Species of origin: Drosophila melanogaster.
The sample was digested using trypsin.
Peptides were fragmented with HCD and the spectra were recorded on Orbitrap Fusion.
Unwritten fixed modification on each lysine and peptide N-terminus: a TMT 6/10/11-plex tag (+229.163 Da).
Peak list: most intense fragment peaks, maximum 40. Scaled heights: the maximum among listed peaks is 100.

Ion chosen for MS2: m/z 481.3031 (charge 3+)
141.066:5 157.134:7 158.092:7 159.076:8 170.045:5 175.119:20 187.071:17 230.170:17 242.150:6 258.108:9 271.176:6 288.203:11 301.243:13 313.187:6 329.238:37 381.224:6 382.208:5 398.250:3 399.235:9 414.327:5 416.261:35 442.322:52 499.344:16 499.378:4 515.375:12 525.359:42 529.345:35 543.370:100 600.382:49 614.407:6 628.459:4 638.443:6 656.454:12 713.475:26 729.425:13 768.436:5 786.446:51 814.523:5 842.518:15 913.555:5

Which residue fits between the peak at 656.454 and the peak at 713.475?
Taking the difference yields 57.021, in agreement with glycine (G), residue mass 57.021.

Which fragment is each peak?
y1 +R at 175.12, y2 +L at 288.20, y3 +Q at 416.26, y4 +I at 529.35, y5 +A at 600.38, y6 +E at 729.43, y7 +G at 786.45, b1 +V at 329.24, b2 +L at 442.32, b3 +T at 543.37, b4 +I at 656.45, b5 +G at 713.48, b6 +E at 842.52, b7 +A at 913.56, y1-NH3 at 158.09, y2-NH3 at 271.18, y3-H2O at 398.25, y3-NH3 at 399.24, y7-H2O at 768.44, b3-H2O at 525.36, b4-H2O at 638.44, a1 at 301.24, a2 at 414.33, a3 at 515.38, a4 at 628.46, a6 at 814.52, int(GE-CO) at 159.08, int(GE) at 187.07, int(IQ) at 242.15, int(GEA) at 258.11, int(AIQ) at 313.19, intact tag at 230.17

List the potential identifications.
  VLTIGEAIQLR (0.99)

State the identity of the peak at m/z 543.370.
The peak at m/z 543.370 is the ion b3, which here means the first 3 residues (VLT), charge 1+.

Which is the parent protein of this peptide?
Short stop, isoform H (shot, A1Z9J3), residues 1509 to 1519.

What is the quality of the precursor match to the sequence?
Computed m/z 481.3028, giving +0.5 ppm error.

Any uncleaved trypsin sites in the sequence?
Missed cleavages: none.